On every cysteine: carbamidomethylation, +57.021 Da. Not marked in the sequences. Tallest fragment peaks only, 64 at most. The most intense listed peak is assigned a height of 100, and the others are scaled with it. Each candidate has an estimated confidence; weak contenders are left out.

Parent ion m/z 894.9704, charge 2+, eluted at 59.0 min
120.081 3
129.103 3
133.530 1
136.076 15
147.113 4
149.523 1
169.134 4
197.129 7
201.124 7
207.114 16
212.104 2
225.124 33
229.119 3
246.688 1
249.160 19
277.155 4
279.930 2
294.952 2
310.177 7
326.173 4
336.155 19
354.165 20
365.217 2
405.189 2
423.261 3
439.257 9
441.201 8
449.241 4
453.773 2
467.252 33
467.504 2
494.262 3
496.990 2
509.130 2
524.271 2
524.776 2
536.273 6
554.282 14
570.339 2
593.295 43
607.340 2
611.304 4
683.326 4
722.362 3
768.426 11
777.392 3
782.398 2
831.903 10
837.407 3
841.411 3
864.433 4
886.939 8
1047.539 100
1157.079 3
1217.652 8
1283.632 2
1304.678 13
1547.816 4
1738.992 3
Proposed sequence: [Acetyl]-LSEISGIPLDDIEFAK - very strong
Monoisotopic mass: 1787.9193 Da
Mass error: +3.9 ppm
Source protein: Ubiquitin carboxyl-terminal hydrolase 47 (USP47, Q96K76)
Species: Homo sapiens
Order not shown by the fragments: L1-I4, G6-I7, P8-L9, F14-A15
Peak annotations:
120.081 3 immonium F
129.103 3 y1-H2O
133.530 1 ?
136.076 15 ?
147.113 4 y1
149.523 1 ?
169.134 4 ?
197.129 7 ?
201.124 7 y2-NH3
207.114 16 ?
212.104 2 ?
225.124 33 b2-H2O
229.119 3 internal-LD
246.688 1 ?
249.160 19 ?
277.155 4 ?
279.930 2 ?
294.952 2 ?
310.177 7 ?
326.173 4 internal-PLD
336.155 19 ?
354.165 20 b3-H2O
365.217 2 y3
405.189 2 ?
423.261 3 ?
439.257 9 internal-IPLD
441.201 8 internal-PLDD
449.241 4 ?
453.773 2 ?
467.252 33 b4-H2O
467.504 2 ?
494.262 3 y4
496.990 2 ?
509.130 2 ?
524.271 2 y9^2
524.776 2 y9^2 isotope
536.273 6 ?
554.282 14 b5-H2O
570.339 2 ?
593.295 43 ?
607.340 2 y5
611.304 4 b6-H2O
683.326 4 internal-PLDDIE
722.362 3 y6
768.426 11 ?
777.392 3 ?
782.398 2 ?
831.903 10 ?
837.407 3 y7
841.411 3 ?
864.433 4 ?
886.939 8 ?
1047.539 100 y9
1157.079 3 ?
1217.652 8 y11
1283.632 2 ?
1304.678 13 y12
1547.816 4 ?
1738.992 3 ?

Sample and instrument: Material from Homo sapiens was analysed. Enzyme used for proteolysis: trypsin. The fragmentation method was HCD.